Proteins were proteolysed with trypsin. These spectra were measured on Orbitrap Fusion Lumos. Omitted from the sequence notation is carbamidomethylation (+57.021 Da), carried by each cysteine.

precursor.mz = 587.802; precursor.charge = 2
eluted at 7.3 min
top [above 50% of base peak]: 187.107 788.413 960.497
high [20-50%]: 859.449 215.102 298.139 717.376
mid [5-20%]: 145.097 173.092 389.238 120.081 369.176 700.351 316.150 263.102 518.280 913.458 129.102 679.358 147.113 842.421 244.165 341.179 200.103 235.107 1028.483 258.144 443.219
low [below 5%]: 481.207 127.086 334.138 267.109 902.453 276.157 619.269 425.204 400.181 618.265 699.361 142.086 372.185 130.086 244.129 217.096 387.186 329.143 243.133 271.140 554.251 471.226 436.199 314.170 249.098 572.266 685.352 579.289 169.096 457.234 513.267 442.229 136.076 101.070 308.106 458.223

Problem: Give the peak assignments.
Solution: 147.113 y1 +K | 276.157 y2 +E | 389.238 y3 +L | 518.280 y4 +E | 717.376 y6 +QA | 788.413 y7 +A | 859.449 y8 +A | 960.497 y9 +T | 215.102 b2 +DV | 316.150 b3 +T | 387.186 b4 +A | 458.223 b5 +A | 1028.483 b10 | 129.102 y1-H2O | 130.086 y1-NH3 | 258.144 y2-H2O | 699.361 y6-H2O | 700.351 y6-NH3 | 842.421 y8-NH3 | 298.139 b3-H2O | 369.176 b4-H2O | 187.107 a2 | 579.289 prec-NH3++ | 145.097 int TA-CO | 173.092 int TA | 200.103 int AQ | 243.133 int EL | 244.129 int TAA | 271.140 int AAQ | 314.170 int AEL | 329.143 int QAE | 372.185 int TAAQ | 400.181 int AQAE | 442.229 int QAEL | 101.070 imm Q

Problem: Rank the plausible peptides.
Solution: DVTAAQAELEK (confidence 99%)